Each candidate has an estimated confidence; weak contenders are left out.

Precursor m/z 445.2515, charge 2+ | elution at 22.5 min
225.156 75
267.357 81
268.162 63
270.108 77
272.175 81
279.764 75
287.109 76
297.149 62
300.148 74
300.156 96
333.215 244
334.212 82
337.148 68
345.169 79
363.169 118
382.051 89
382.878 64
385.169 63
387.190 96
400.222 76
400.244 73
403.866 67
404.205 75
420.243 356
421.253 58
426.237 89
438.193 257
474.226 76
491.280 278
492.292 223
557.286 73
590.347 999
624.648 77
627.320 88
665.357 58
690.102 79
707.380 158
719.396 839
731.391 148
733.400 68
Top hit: (cam)-IEVASSVK (0.85)
Modified residues: carbamidomethylation on the N-terminus
Chemical formula: C38H68N10O14
Bonds covered: 5 of 7
Protein match: Sarcoplasmic/endoplasmic reticulum calcium ATPase 2 (ATP2A2, P16615)
Residues: 604-611
Protein's organism: Homo sapiens
Residues whose order the peaks leave open: S6-K8
Peaks accounted for: y3 +SVK = 333.215, y4 +S = 420.243, y5 +A = 491.280, y6 +V = 590.347, y7 +E = 719.396, b2 +(cam)-IE = 300.156, b5 +VAS = 557.286

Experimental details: Organism of origin: Homo sapiens. Recorded for this sample: strain: FreeStyle 293-F; material: cells; treatment: GIP (1-42); dose: 1 µM; time: 10 min. Protein digestion was performed with trypsin.